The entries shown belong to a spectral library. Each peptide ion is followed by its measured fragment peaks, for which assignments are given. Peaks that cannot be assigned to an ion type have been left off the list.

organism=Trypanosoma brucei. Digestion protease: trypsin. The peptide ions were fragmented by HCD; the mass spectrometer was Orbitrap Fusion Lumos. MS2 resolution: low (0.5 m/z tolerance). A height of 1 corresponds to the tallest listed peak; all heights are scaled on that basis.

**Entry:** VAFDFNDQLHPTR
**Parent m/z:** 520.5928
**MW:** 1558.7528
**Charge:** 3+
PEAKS
    (143.2,0.41) "a2"
    (171.1,0.28) "b2"
    (175.2,0.19) "y1"
    (217.2,0.11) "b4^2"
    (276.2,0.07) "y2"
    (355.2,0.05) "y3-H2O"
    (356.3,0.08) "y3-NH3"
    (373.3,1.00) "y3"
    (374.3,0.17) "y3+i"
    (376.2,0.06) "y6^2"
    (490.9,0.16) "y8^2"
    (510.4,0.50) "y4"
    (511.4,0.17) "y4+i"
    (564.5,0.20) "y9^2"
    (622.1,0.18) "y10^2"
    (623.3,0.21) "y5"
    (624.3,0.07) "y5+i"
    (695.6,0.08) "y11^2"
    (734.4,0.07) "y6-NH3"
    (751.5,0.20) "y6"
    (752.5,0.07) "y6+i"
    (866.5,0.19) "y7"
    (867.5,0.08) "y7+i"
    (980.5,0.22) "y8"
    (981.5,0.11) "y8+i"
    (1127.6,0.09) "y9"
    (1128.6,0.06) "y9+i"
    (1242.7,0.10) "y10"
    (1243.6,0.06) "y10+i"
Posterior probability: 99%

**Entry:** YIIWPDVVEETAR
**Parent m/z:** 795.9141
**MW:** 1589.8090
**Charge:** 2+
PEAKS
    (159.1,0.15) "imm(W)"
    (175.1,0.07) "y1"
    (229.2,0.04) "y2-NH3"
    (249.2,0.32) "a2"
    (277.2,0.48) "b2"
    (347.3,0.04) "y3"
    (372.2,0.04) "b3-H2O"
    (390.3,0.16) "b3"
    (476.2,0.05) "y4"
    (508.4,0.14) "y9^2"
    (576.4,0.08) "b4"
    (601.3,0.04) "y10^2"
    (605.4,0.06) "y5"
    (704.4,0.08) "y6"
    (803.5,0.16) "y7"
    (804.5,0.05) "y7+i"
    (918.5,0.08) "y8"
    (997.6,0.04) "y9-H2O"
    (998.6,0.05) "y9-NH3"
    (1015.6,1.00) "y9"
    (1016.6,0.41) "y9+i"
    (1201.7,0.26) "y10"
    (1202.6,0.14) "y10+i"
    (1314.7,0.15) "y11"
    (1315.7,0.10) "y11+i"
Posterior probability: 99%

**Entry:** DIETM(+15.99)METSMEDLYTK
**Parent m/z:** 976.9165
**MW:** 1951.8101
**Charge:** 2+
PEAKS
    (201.1,1.00) "a2"
    (229.1,0.48) "b2"
    (248.2,0.33) "y2"
    (358.2,0.29) "b3"
    (411.2,0.49) "y3"
    (412.2,0.18) "y3+i"
    (441.2,0.25) "b4-H2O"
    (459.3,0.23) "b4"
    (524.4,0.36) "y4"
    (588.3,0.20) "b5-H2O"
    (606.3,0.14) "b5"
    (639.4,0.26) "y5"
    (768.5,0.22) "y6"
    (899.5,0.20) "y7"
    (986.5,0.43) "y8"
    (987.5,0.14) "y8+i"
    (1087.6,0.60) "y9"
    (1088.6,0.40) "y9+i"
    (1198.6,0.12) "y10-H2O"
    (1216.6,0.50) "y10"
    (1217.6,0.41) "y10+i"
    (1347.7,0.62) "y11"
    (1348.7,0.42) "y11+i"
    (1494.7,0.15) "y12"
    (1495.7,0.13) "y12+i"
Posterior probability: 99%